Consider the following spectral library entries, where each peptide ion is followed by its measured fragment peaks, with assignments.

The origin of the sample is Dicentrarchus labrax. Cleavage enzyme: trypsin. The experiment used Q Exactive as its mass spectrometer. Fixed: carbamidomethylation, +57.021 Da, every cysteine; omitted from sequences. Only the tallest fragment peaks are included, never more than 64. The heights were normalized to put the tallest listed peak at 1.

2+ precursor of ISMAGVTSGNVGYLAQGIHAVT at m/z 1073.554
BEGIN PEAKS
173.129 (0.122) (a2)
183.113 (0.175) (b2-H2O)
201.124 (0.385) (b2)
209.103 (0.351) (internal HA)
219.080 (0.142) (internal SM)
228.134 (0.157) (internal AGV)
258.145 (0.133) (internal GVT)
260.106 (0.185) (internal MAG)
287.142 (0.124)
290.117 (0.159) (internal SMA)
290.161 (0.229)
297.156 (0.124)
308.172 (0.263) (internal GIH)
311.172 (0.137)
314.153 (0.399) (b3-H2O)
329.128 (0.442)
331.180 (0.125)
332.163 (0.155) (b3)
347.139 (0.343) (internal SMAG)
370.209 (0.172) (internal LAQG)
379.209 (0.303) (internal GIHA)
418.212 (0.240)
427.230 (0.603) (y4)
428.196 (0.684)
432.227 (0.139) (a5)
442.212 (0.165) (b5-H2O)
446.206 (0.361)
457.248 (0.124)
460.221 (0.178) (b5)
478.278 (0.275)
507.268 (0.124)
511.234 (0.140)
529.244 (0.155)
531.296 (0.165) (a6)
541.281 (0.142) (b6-H2O)
559.291 (0.173) (b6)
578.304 (0.184)
597.338 (0.317) (y6)
606.337 (0.142)
677.372 (0.219)
691.387 (0.125)
707.382 (0.161) (y7-H2O)
708.369 (0.164) (y7-NH3)
790.456 (0.170)
796.431 (0.529) (y8)
840.436 (0.186)
909.512 (0.298) (y9)
911.470 (0.374)
1010.543 (0.439)
1017.506 (0.144) (b11)
1111.585 (0.116) (y11-H2O)
1129.601 (1.000) (y11)
1228.664 (0.244) (y12)
1268.641 (0.128)
1298.653 (0.188)
1342.714 (0.149) (y13)
1343.709 (0.171) (y13 13C)
1367.707 (0.166)
1369.689 (0.173)
1399.740 (0.450) (y14)
1468.750 (0.427) (y15-H2O)
1486.767 (0.449) (y15)
1587.814 (0.987) (y16)
1743.894 (0.262) (y18)
END PEAKS
Match probability: 0.99